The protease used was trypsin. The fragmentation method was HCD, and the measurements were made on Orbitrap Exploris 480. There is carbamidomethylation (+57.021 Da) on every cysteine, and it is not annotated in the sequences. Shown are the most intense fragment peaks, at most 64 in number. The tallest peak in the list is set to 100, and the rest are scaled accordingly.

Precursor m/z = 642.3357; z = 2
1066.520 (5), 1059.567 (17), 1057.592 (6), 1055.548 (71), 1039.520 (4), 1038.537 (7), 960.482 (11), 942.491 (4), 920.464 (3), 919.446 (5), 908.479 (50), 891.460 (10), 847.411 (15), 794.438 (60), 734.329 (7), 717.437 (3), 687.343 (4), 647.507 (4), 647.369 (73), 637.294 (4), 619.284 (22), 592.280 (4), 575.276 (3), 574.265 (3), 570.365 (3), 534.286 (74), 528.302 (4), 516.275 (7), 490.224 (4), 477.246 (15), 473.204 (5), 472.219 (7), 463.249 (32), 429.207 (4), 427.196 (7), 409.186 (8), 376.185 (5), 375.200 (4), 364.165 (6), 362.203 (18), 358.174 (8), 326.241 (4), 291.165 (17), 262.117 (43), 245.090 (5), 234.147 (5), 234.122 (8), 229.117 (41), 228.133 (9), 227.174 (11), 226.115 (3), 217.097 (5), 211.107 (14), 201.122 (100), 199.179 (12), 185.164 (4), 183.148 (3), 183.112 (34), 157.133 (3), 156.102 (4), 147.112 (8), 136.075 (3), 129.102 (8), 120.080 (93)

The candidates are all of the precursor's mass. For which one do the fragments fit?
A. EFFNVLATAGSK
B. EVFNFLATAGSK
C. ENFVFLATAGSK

B, which is EVFNFLATAGSK. Number of matched b and y ions: 8 for A, 14 for B and 10 for C.

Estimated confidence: 99%
Ions assigned: {"immonium F": 120.080, "y1-H2O": 129.102, "y1": 147.112, "a2": 201.122, "b2-H2O": 211.107, "b2": 229.117, "int FN-CO": 234.122, "y2": 234.147, "int FN": 262.117, "y3": 291.165, "b3-H2O": 358.174, "y4": 362.203, "int NFL": 375.200, "b3": 376.185, "int FNF": 409.186, "y5": 463.249, "b4-H2O": 472.219, "b4-NH3": 473.204, "b4": 490.224, "y6-H2O": 516.275, "y6": 534.286, "b5-H2O": 619.284, "b5": 637.294, "y7": 647.369, "y8": 794.438, "y9-NH3": 891.460, "y9": 908.479, "y10": 1055.548}